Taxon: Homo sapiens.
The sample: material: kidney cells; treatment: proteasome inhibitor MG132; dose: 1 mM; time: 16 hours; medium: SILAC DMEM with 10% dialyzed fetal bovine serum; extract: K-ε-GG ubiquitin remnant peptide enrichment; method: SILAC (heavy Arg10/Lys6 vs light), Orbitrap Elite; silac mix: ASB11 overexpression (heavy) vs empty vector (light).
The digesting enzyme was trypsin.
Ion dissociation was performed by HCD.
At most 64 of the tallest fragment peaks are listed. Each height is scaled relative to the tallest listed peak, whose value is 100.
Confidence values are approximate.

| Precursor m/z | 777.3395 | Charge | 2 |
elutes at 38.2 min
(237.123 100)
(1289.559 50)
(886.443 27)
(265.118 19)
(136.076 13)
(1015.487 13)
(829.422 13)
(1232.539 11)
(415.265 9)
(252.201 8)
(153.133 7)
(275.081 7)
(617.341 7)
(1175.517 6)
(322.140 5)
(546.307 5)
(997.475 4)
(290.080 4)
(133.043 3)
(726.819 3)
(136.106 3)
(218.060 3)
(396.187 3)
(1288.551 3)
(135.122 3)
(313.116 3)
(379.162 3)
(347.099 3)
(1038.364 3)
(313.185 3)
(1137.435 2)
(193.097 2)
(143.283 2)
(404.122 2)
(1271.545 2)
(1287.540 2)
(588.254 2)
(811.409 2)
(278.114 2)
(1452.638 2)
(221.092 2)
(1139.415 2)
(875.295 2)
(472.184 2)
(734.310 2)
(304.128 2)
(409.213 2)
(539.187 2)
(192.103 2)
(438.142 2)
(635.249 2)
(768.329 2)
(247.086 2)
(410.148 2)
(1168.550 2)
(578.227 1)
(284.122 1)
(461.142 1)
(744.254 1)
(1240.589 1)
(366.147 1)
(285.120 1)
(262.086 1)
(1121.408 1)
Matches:
1. TYGGC[Carbamidomethyl]EGPDAMYVK[Label:13C(6)] (0.99)
Elemental formula: C60[13C]6H98N16O23S2; Monoisotopic mass: 1552.6633 Da; Bond coverage: 12 of 13; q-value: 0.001; Organism: Homo sapiens
Fragment matches:
(237.123 100) <a2>
(1289.559 50) <y12>
(886.443 27) <y8>
(265.118 19) <b2>
(136.076 13) <Y immonium>
(1015.487 13) <y9>
(829.422 13) <y7>
(1232.539 11) <y11>
(415.265 9) <y3>
(252.201 8) <y2>
(153.133 7) <y1>
(275.081 7) <internal GGC[Carbamidomethyl]>
(617.341 7) <y5>
(1175.517 6) <y10>
(322.140 5) <b3>
(546.307 5) <y4>
(997.475 4) <y9-H2O>
(290.080 4) <internal C[Carbamidomethyl]E>
(133.043 3) <C(cam) immonium>
(726.819 3) <y13++>
(136.106 3) <y1-NH3>
(218.060 3) <internal GC[Carbamidomethyl]>
(396.187 3) <unassigned>
(1288.551 3) <unassigned>
(135.122 3) <y1-H2O>
(313.116 3) <unassigned>
(379.162 3) <b4>
(347.099 3) <internal GC[Carbamidomethyl]E>
(1038.364 3) <unassigned>
(313.185 3) <unassigned>
(1137.435 2) <unassigned>
(193.097 2) <internal YG-CO>
(143.283 2) <unassigned>
(404.122 2) <internal GGC[Carbamidomethyl]E>
(1271.545 2) <y12-H2O>
(1287.540 2) <unassigned>
(588.254 2) <unassigned>
(811.409 2) <y7-H2O>
(278.114 2) <internal YGG>
(1452.638 2) <unassigned>
(221.092 2) <internal YG>
(1139.415 2) <b11>
(875.295 2) <unassigned>
(472.184 2) <unassigned>
(734.310 2) <unassigned>
(304.128 2) <b3-H2O>
(409.213 2) <unassigned>
(539.187 2) <b5>
(192.103 2) <unassigned>
(438.142 2) <internal YGGC[Carbamidomethyl]>
(635.249 2) <unassigned>
(768.329 2) <prec-H2O++>
(247.086 2) <unassigned>
(410.148 2) <unassigned>
(1168.550 2) <unassigned>
(578.227 1) <internal PDAMY>
(284.122 1) <internal EGP>
(461.142 1) <unassigned>
(744.254 1) <unassigned>
(1240.589 1) <unassigned>
(366.147 1) <internal AMY>
(285.120 1) <unassigned>
(262.086 1) <internal C[Carbamidomethyl]E-CO>
(1121.408 1) <b11-H2O>